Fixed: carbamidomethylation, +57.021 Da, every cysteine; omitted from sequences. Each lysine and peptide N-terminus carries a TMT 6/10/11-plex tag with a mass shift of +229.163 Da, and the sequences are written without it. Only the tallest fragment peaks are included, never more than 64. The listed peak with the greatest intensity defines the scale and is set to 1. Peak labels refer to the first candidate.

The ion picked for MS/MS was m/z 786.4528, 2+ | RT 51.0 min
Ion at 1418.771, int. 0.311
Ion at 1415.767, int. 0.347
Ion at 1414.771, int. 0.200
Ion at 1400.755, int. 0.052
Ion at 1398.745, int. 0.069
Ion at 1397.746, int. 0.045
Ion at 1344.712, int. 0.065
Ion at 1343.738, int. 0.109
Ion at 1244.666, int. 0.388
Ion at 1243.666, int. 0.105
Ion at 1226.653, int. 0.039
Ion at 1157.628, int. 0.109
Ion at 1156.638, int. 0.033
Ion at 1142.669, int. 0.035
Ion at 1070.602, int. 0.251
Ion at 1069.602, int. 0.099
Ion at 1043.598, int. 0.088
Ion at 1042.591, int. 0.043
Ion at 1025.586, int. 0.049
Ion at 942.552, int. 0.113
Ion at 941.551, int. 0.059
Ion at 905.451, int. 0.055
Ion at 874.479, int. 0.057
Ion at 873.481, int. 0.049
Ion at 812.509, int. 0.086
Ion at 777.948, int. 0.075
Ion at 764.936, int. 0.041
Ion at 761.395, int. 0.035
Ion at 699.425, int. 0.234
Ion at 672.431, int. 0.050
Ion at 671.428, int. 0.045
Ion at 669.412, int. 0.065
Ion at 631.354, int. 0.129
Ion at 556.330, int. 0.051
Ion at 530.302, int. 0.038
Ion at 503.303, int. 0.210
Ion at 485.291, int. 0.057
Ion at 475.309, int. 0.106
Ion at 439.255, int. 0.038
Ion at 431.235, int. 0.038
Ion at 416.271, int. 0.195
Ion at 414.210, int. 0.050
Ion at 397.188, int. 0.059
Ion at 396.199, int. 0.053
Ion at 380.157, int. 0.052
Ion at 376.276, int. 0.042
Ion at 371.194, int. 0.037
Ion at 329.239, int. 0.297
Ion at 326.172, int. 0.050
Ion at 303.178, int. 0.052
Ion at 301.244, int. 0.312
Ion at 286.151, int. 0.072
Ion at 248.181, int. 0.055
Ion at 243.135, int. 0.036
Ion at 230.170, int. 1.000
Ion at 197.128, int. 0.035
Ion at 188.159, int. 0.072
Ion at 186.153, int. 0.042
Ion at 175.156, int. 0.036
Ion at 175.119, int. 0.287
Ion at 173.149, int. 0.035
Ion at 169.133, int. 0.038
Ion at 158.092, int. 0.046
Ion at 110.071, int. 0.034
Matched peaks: y1 +R (175.12); y2 +Q (303.18); y3 +Q (431.24); y4 +V (530.30); y5 +T (631.35); y7 +LE (873.48); y9 +PV (1069.60); y10 +S (1156.64); y11 +S (1243.67); b1 +V (329.24); b2 +S (416.27); b3 +S (503.30); b5 +PV (699.43); b6 +L (812.51); b7 +E (941.55); b8 +T (1042.59); y1-NH3 (158.09); y2-NH3 (286.15); y3-NH3 (414.21); b3-H2O (485.29); a1 (301.24); a3 (475.31); a5 (671.43); int(SSPV) (371.19); int(PVLE) (439.26); tag ion (230.17)
Shortlist:
  VSSPVLETVQQR (confidence 99%)
Modified residues: only the fixed ones
Calculated mass: 1570.8882 Da
Precursor mass error: +1.8 ppm
Matched intensity: 53%
Bond coverage: 10 of 11
Source protein: Serine/arginine repetitive matrix protein 2 (Srrm2, Q8BTI8)
Residues: 1358-1369
Stretches of unproven order: P4-V5

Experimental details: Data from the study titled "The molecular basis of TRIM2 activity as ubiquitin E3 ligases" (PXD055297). Species listed for the study: Homo sapiens and Mus musculus. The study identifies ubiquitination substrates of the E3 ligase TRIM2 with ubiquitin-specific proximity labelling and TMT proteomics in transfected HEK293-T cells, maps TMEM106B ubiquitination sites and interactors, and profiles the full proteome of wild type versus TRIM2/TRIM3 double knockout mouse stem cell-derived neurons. The sample: method: TMT isobaric labelling, high pH reversed-phase fractionation, nanoLC-MS/MS DDA; fraction: fraction 11. The digesting enzyme was trypsin. Note that fragmentation was by HCD.